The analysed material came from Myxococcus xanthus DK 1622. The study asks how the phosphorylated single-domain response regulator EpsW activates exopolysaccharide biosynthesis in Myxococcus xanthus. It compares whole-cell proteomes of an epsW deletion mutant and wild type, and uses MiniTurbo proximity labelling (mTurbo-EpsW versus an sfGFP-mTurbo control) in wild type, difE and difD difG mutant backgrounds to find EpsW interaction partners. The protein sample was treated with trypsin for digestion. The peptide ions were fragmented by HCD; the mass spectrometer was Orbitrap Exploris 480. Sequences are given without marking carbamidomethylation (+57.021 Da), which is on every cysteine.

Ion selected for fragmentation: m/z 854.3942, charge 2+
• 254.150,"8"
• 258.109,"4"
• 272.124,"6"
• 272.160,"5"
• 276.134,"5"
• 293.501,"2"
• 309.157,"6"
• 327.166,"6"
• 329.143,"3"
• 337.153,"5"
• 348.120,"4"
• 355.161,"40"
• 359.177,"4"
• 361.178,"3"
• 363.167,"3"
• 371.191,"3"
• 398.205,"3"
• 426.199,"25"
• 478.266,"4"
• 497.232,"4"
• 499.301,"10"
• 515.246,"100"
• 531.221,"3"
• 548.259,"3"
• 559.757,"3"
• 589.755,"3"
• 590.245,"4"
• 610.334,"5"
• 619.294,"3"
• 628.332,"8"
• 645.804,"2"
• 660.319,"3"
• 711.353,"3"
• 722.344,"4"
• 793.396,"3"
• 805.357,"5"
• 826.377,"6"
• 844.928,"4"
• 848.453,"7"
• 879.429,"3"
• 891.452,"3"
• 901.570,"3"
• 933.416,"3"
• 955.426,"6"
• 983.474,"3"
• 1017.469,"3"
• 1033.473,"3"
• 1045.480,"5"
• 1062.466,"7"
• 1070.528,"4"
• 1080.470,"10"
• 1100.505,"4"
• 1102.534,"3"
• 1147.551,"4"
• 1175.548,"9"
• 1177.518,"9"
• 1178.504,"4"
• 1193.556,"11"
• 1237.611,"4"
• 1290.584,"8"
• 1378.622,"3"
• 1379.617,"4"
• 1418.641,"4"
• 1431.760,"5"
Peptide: GTLYDSWQEIPGAEAA (confidence 90%)
PTMs: none
Matched intensity: 60%
Protein match: 4-hydroxyphenylpyruvate dioxygenase (hppD, Q1D8M0)
Taxon: Myxococcus xanthus
Observed mass: 1706.774 Da
Residues the ladder does not order: G1-L3, Y4-E9, E14-A16
Ions assigned:
• 254.150,"8" [b(3)-H2O]
• 258.109,"4" [internal QE]
• 272.124,"6" [y(3)-H2O]
• 272.160,"5" [b(3)]
• 276.134,"5" [none]
• 293.501,"2" [none]
• 309.157,"6" [none]
• 327.166,"6" [none]
• 329.143,"3" [none]
• 337.153,"5" [none]
• 348.120,"4" [none]
• 355.161,"40" [internal PGAE]
• 359.177,"4" [none]
• 361.178,"3" [y(4)]
• 363.167,"3" [none]
• 371.191,"3" [internal QEI]
• 398.205,"3" [none]
• 426.199,"25" [internal PGAEA]
• 478.266,"4" [none]
• 497.232,"4" [y(6)-H2O]
• 499.301,"10" [none]
• 515.246,"100" [y(6)]
• 531.221,"3" [internal SWQE]
• 548.259,"3" [none]
• 559.757,"3" [none]
• 589.755,"3" [none]
• 590.245,"4" [none]
• 610.334,"5" [none]
• 619.294,"3" [none]
• 628.332,"8" [y(7)]
• 645.804,"2" [none]
• 660.319,"3" [none]
• 711.353,"3" [none]
• 722.344,"4" [none]
• 793.396,"3" [none]
• 805.357,"5" [b(7)-H2O]
• 826.377,"6" [none]
• 844.928,"4" [none]
• 848.453,"7" [none]
• 879.429,"3" [none]
• 891.452,"3" [none]
• 901.570,"3" [none]
• 933.416,"3" [b(8)-H2O]
• 955.426,"6" [none]
• 983.474,"3" [none]
• 1017.469,"3" [none]
• 1033.473,"3" [none]
• 1045.480,"5" [none]
• 1062.466,"7" [b(9)-H2O]
• 1070.528,"4" [none]
• 1080.470,"10" [b(9)]
• 1100.505,"4" [none]
• 1102.534,"3" [none]
• 1147.551,"4" [none]
• 1175.548,"9" [b(10)-H2O]
• 1177.518,"9" [none]
• 1178.504,"4" [none]
• 1193.556,"11" [b(10)]
• 1237.611,"4" [none]
• 1290.584,"8" [b(11)]
• 1378.622,"3" [none]
• 1379.617,"4" [none]
• 1418.641,"4" [b(13)]
• 1431.760,"5" [none]